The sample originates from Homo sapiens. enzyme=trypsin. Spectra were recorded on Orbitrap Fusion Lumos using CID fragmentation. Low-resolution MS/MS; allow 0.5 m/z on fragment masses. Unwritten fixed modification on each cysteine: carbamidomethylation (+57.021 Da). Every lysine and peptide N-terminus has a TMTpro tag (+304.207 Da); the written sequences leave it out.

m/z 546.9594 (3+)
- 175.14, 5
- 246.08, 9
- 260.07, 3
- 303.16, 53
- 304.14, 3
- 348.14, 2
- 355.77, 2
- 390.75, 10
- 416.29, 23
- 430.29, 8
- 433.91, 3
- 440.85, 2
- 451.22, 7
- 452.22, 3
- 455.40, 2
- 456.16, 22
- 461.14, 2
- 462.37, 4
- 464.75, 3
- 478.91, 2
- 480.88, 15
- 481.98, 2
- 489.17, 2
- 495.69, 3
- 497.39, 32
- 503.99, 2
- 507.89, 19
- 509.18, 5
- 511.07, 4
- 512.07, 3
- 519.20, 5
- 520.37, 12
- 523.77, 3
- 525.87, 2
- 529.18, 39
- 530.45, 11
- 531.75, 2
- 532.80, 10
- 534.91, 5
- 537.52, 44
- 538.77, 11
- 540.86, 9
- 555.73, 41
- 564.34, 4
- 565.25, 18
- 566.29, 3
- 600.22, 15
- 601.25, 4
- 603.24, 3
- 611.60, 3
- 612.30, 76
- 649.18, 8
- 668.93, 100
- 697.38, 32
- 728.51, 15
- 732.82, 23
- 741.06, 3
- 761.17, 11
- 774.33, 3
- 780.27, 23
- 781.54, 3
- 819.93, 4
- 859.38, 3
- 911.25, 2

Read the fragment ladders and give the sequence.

The precursor at m/z 546.9594, charge 3+, has a neutral mass of 1637.856 Da.

Reading from the C-terminal end, the y series starts at water plus a proton (19.018):
y1 175.14: +156.12 = R
y2 246.08: +70.94 = A
y3 303.16: +57.08 = G
y4 416.29: +113.13 = L/I
y5 529.18: +112.89 = L/I
y6 600.22: +71.04 = A
y7 728.51: +128.29 = Q
y8 859.38: +130.87 = M
Between the last y ion and the whole peptide (MH+): 779.48 = a gap (residues unknown)

For the b series, read from the N-terminus and start from a proton (1.007):
b 649.18: +648.17 = a gap (residues unknown)
b 780.27: +131.09 = M
b 911.25: +130.98 = M

That gives [648.17 Da]MMQALLGAR; these steps do not settle the rest. I and L are not distinguished.

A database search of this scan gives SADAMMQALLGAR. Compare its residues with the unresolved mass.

The gap of 648.17 is (tmtpro)-SADA, calculated 648.340.
The peptide's calculated mass is 1637.855 Da.

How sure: 0.99
Peak labels: 175.14 -> y1+; 246.08 -> y2+; 303.16 -> y3+; 416.29 -> y4+; 529.18 -> y5+; 600.22 -> y6+; 728.51 -> y7+; 859.38 -> y8+; 430.29 -> y8++; 495.69 -> y9++; 649.18 -> b4+; 780.27 -> b5+; 390.75 -> b5++; 911.25 -> b6+; 456.16 -> b6++; 520.37 -> b7++; 555.73 -> b8++; 612.30 -> b9++; 668.93 -> b10++; 697.38 -> b11++; 732.82 -> b12++; 540.86 -> parent-H2O+++; 601.25 -> y6+ M+1